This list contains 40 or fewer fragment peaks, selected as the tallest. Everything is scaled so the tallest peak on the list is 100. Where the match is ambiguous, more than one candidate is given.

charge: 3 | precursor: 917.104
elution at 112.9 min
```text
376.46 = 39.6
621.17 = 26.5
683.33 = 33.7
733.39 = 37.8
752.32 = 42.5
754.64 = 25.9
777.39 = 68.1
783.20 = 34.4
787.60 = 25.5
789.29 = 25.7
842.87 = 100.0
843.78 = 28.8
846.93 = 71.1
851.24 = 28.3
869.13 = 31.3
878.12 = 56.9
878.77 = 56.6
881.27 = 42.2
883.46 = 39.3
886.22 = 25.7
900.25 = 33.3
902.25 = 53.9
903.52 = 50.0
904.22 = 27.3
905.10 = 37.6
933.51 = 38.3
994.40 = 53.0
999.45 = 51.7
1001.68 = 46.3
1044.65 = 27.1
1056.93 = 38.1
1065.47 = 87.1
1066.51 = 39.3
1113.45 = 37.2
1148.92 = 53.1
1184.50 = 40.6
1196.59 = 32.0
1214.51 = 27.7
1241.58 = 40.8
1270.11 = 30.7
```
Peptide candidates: {"(+229.16)-HC(+57.02)GVSIGEDGPSQMALEDLAMFR": "99%"}
Elemental formula: C113[13C]4H186N31[15N]O38S3 | Theoretical neutral mass: 2748.2872 Da | Bond coverage: 13 of 22 | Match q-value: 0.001 | Neutral mass: 2748.290 Da | Cleavage: one end was not made by the enzyme
Assignments: 621.17: b10++; 683.33: b4; 752.32: y6; 754.64: y13++; 777.39: b13++; 783.20: y14++; 842.87: b14++; 878.77: b15++; 881.27: y7; 883.46: b6; 994.40: y8; 999.45: b17++; 1056.93: b18++; 1065.47: y9; 1066.51: y9 iso1; 1113.45: b19++; 1148.92: b20++; 1184.50: b9; 1196.59: y10; 1214.51: b21++; 1241.58: b10

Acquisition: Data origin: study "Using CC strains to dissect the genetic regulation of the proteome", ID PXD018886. Derived from Mus musculus. Liver proteomes from male and female mice of 58 Collaborative Cross inbred strains were profiled to study genetic and sex regulation of protein abundance and map protein QTLs. Samples were multiplexed in twelve TMT11plex sets with a pooled reference channel, each fractionated before LC-MS/MS. Experimental condition: material: liver; strain: Collaborative Cross inbred strains (mixed); mixed: 10 Collaborative Cross mice of both sexes plus pooled reference channel. Digestion: trypsin. Which instrument and fragmentation? Orbitrap Fusion Lumos and CID. Fragment m/z values are accurate only to about 0.5.